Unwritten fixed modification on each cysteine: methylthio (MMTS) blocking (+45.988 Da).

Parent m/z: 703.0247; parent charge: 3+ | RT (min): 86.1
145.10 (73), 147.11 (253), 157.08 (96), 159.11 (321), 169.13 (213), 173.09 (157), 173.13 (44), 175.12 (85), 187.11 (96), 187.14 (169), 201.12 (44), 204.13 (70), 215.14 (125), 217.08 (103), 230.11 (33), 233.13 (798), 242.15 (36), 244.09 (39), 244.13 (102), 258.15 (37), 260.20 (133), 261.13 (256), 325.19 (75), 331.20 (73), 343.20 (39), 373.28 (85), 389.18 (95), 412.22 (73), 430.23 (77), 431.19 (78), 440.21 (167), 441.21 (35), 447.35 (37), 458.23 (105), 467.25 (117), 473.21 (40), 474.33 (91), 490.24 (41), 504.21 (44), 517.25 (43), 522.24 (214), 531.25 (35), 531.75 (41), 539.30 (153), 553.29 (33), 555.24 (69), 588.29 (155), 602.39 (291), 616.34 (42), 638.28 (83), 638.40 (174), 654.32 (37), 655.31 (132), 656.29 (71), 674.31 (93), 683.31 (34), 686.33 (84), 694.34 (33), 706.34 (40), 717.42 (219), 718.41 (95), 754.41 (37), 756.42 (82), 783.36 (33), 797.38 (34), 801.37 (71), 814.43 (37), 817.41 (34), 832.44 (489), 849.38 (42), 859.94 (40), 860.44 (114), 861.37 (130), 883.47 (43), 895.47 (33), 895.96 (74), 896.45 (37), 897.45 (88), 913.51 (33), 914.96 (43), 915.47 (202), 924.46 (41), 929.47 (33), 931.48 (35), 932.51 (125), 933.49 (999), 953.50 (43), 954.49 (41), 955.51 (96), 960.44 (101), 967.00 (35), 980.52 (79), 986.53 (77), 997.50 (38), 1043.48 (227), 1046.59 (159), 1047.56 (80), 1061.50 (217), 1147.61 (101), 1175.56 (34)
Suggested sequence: M[+15.9949]IQDGKGDVTITN[+0.9840]DGATILK
Assignment confidence: 0.99
Alternatives: n/a
Molecular formula: C88H151N23O34S
Theoretical neutral mass: 2106.0515 Da
Mass error: +0.4 ppm
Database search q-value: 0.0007
From protein: T-complex protein 1 subunit delta (CCT4, P50991)
Residues: 60-79
Organism: Homo sapiens
Explained peaks: 145.10 is int AT-CO, 147.11 is y1, 173.09 is int AT, 173.13 is int VT-CO, 187.14 is y3^2, 201.12 is int VT, 215.14 is int TI, 217.08 is int TN[+0.9840], 230.11 is int GAT, 233.13 is a2, 242.15 is int IQ, 244.09 is int QD, 260.20 is y2, 261.13 is b2, 325.19 is b3-CH4SO, 343.20 is int GATI, 373.28 is y3, 389.18 is b3, 431.19 is b8^2, 440.21 is b4-CH4SO, 467.25 is y9^2, 474.33 is y4, 504.21 is b4, 522.24 is b10-H2O^2, 531.25 is b10^2, 531.75 is b10^2 iso1, 602.39 is y6, 717.42 is y7, 797.38 is b8-CH4SO, 814.43 is y8-H2O, 832.44 is y8, 859.94 is y17^2, 861.37 is b8, 896.45 is b9-CH4SO, 914.96 is y18-H2O^2, 915.47 is y9-H2O, 933.49 is y9, 960.44 is b9, 980.52 is y19^2, 997.50 is b10-CH4SO, 1043.48 is b10-H2O, 1046.59 is y10, 1061.50 is b10, 1147.61 is y11

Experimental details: Sample source (organism): Homo sapiens. The sample: strain: HEK293T; material: cells (anti-FLAG immunoprecipitate); time: 48 h after transfection. The proteins were cleaved with trypsin. Recorded with HCD fragmentation (instrument: Q Exactive).